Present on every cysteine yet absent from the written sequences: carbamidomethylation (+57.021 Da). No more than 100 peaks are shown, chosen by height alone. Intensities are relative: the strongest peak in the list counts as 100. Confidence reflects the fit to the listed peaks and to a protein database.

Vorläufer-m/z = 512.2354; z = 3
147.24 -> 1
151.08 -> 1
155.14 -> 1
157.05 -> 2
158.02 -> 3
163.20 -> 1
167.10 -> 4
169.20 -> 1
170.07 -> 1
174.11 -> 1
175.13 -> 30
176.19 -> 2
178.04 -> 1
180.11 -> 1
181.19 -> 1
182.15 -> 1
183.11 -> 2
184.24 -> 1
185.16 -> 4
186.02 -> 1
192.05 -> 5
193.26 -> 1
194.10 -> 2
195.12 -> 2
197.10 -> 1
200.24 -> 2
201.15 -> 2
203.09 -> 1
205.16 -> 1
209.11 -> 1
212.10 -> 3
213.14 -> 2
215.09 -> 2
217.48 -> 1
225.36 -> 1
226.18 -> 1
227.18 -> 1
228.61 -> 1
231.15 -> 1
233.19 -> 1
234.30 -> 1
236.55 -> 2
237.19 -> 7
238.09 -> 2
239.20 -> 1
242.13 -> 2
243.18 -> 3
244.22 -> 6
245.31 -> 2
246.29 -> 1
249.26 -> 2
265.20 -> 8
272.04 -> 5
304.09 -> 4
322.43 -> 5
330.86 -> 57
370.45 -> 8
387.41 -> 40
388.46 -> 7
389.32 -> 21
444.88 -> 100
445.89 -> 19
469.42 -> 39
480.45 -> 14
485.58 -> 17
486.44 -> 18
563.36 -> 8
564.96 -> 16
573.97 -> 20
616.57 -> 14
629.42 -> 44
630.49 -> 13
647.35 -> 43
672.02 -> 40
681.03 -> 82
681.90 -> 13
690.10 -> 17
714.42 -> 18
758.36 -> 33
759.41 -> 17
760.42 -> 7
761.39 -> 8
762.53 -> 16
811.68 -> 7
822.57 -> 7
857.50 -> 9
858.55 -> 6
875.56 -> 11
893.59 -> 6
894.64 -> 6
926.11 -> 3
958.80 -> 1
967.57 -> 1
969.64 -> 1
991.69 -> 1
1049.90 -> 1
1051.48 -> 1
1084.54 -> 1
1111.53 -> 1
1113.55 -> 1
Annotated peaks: y(1) = 175.13, y(3) = 389.32, y(5)^2+ = 330.86, y(7)^2+ = 444.88, y(9)^3+ = 387.41, y(11)^3+ = 469.42, b(5) = 647.35, b(7) = 875.56, b(9)^2+ = 573.97, b(11)^2+ = 681.03, y(4)-H2O = 486.44, b(2)-H2O = 243.18, b(7)-H2O = 857.50, b(9)-H2O^2+ = 564.96, b(11)-H2O^2+ = 672.02
Ranking: {"EMDRDLDRDVDR": "fairly confident, 90%"}
Molecular formula: C59H99N21O25S | Share of listed intensity explained: 56% | Cleavages seen: 6 of 11 | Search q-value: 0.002 | Taxon: Mus musculus | Measured neutral mass: 1533.684 Da

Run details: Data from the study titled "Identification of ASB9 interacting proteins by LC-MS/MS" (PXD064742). Derived from Mus musculus. Sample details: material: testis lysate; treatment: immunoprecipitation with anti-ASB9 antibody; extract: ASB9 immunoprecipitate, in-gel digest. The digestion used trypsin. Instrument | LTQ Orbitrap Velos. Fragment m/z values are accurate only to about 0.5.